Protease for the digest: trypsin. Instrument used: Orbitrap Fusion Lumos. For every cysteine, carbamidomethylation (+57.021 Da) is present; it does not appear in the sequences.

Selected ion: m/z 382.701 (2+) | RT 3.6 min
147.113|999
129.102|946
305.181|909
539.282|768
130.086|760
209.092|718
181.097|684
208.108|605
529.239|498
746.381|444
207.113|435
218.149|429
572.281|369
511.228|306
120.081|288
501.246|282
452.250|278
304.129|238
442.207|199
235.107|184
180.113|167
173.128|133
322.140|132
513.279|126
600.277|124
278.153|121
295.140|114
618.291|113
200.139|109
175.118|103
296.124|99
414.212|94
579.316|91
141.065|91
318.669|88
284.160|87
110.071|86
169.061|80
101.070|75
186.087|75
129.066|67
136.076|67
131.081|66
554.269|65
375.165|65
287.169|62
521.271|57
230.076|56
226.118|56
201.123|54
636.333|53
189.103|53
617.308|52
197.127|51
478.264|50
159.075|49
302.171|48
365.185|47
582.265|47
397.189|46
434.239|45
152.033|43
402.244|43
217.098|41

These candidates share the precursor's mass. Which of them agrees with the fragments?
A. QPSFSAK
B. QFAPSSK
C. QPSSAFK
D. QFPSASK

A, namely QPSFSAK.

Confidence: 99%
Peak labels: 147.113 (y1); 129.102 (y1-H2O); 305.181 (y3); 539.282 (y5); 130.086 (y1-NH3); 209.092 (b2-NH3); 208.108 (b2-H2O); 529.239 (b5-H2O); 207.113 (internal SF-CO); 218.149 (y2); 120.081 (imm. F); 452.250 (y4); 304.129 (internal SFS-H2O); 442.207 (b4-H2O); 235.107 (internal SF); 322.140 (internal SFS); 600.277 (b6-H2O); 295.140 (b3-H2O); 618.291 (b6); 200.139 (y2-H2O); 296.124 (b3-NH3); 141.065 (internal SA-H2O); 318.669 (y6^2); 101.070 (a1); 131.081 (internal SA-CO); 287.169 (y3-H2O); 521.271 (y5-H2O); 226.118 (b2); 201.123 (y2-NH3); 636.333 (y6); 159.075 (internal SA); 434.239 (y4-H2O); 217.098 (internal SF-H2O)